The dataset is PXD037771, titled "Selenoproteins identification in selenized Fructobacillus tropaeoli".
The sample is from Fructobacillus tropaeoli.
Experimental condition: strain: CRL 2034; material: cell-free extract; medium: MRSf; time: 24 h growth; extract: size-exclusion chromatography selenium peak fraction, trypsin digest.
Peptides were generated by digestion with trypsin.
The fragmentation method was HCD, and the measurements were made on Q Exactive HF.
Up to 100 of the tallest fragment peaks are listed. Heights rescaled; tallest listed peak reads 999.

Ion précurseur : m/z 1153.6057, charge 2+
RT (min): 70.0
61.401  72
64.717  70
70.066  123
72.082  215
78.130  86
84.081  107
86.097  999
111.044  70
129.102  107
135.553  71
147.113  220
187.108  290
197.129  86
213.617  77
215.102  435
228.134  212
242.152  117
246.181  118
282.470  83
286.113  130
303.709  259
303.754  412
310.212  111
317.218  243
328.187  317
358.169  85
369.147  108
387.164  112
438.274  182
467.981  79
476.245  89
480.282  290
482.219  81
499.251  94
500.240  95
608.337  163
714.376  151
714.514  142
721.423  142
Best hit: DVINGNTAATFGDLPVLQYAVK
Chance of being right: 90%
Mods: none | Matched intensity: 72% | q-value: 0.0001 | Protein: Glutamine-binding protein/glutamine transport system permease (FTRO_0060550, A0A3F3HFX7) | Protein positions: 175-196 | Species: Fructobacillus tropaeoli | Order not fixed by the main ion series: D1-V2, N4-G5, N6-V16
Peak annotations:
147.11	y1 +K
246.18	y2 +V
317.22	y3 +A
480.28	y4 +Y
608.34	y5 +Q
721.42	y6 +L
215.10	b2 +DV
328.19	b3 +I
499.25	b5 +NG
129.10	y1-18
482.22	b5-17
187.11	a2
197.13	int(PV)
228.13	int(IN)
242.15	int(LQ)
286.11	int(NGN)
310.21	int(LPV)
387.16	int(NGNT)
438.27	int(PVLQ)
70.07	immonium P
72.08	immonium V
84.08	immonium K-17
86.10	immonium L/I